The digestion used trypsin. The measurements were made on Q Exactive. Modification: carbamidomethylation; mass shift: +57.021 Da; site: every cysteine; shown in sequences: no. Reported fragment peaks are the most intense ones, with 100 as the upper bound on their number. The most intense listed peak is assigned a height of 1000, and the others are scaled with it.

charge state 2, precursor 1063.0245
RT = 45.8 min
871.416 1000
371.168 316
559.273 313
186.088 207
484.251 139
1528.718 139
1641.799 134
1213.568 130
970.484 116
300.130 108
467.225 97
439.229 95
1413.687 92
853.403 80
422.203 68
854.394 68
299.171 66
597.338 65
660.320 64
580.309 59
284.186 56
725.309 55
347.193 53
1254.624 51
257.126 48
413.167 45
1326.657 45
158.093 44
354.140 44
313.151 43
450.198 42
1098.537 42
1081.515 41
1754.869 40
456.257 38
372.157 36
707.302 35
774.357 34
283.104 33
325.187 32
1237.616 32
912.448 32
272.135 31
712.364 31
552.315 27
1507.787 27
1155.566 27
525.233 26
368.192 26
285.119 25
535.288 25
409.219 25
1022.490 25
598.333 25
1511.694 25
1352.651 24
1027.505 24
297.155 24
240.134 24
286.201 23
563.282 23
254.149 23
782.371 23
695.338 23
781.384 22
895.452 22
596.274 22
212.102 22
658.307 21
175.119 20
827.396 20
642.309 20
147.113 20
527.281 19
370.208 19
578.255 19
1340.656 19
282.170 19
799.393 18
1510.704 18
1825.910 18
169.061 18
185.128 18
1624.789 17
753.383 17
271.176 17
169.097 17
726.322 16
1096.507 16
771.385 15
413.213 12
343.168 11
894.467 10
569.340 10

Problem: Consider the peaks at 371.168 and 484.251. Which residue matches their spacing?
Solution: Peak-to-peak difference 113.083; matches leucine or isoleucine (L/I), residue mass 113.084.

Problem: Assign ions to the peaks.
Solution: 147.113: y1 +K | 347.193: y3 +AE | 559.273: y5 +PD | 660.320: y6 +T | 774.357: y7 +N | 871.416: y8 +P | 970.484: y9 +V | 1098.537: y10 +Q | 1213.568: y11 +D | 1326.657: y12 +L | 1413.687: y13 +S | 1528.718: y14 +D | 1641.799: y15 +L | 1754.869: y16 +L | 1825.910: y17 +A | 186.088: b2 +NA | 300.130: b3 +N | 371.168: b4 +A | 484.251: b5 +L | 597.338: b6 +L | 712.364: b7 +D | 799.393: b8 +S | 1027.505: b10 +LD | 1155.566: b11 +Q | 1254.624: b12 +V | 642.309: y6-H2O | 853.403: y8-H2O | 854.394: y8-NH3 | 1081.515: y10-NH3 | 1510.704: y14-H2O | 1511.694: y14-NH3 | 169.061: b2-NH3 | 283.104: b3-NH3 | 354.140: b4-NH3 | 467.225: b5-NH3 | 580.309: b6-NH3 | 695.338: b7-NH3 | 781.384: b8-H2O | 782.371: b8-NH3 | 894.467: b9-H2O | 895.452: b9-NH3 | 1237.616: b12-NH3 | 158.093: a2 | 272.135: a3 | 456.257: a5 | 569.340: a6 | 185.128: internal AL | 212.102: internal PN | 257.126: internal ANA | 299.171: internal NAL | 313.151: internal PNT | 325.187: internal QVP | 370.208: internal ANAL | 413.167: internal PDAE | 439.229: internal QVPN | 525.233: internal PNTPD

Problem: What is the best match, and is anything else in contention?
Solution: NANALLDSLDQVPNTPDAEK
Assignment confidence: confident
Close rivals: none found

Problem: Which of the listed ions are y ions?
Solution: y1, y3, y5, y6, y7, y8, y9, y10, y11, y12, y13, y14, y15, y16 and y17.

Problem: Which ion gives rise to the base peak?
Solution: m/z 871.416 is assigned as y8, that is, the last 8 residues (PNTPDAEK), charge 1+.

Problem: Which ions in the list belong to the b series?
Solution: b2, b3, b4, b5, b6, b7, b8, b10, b11 and b12.

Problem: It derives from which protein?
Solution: Lipoprotein (MXAN_4747, Q1D364), residues 119 to 138.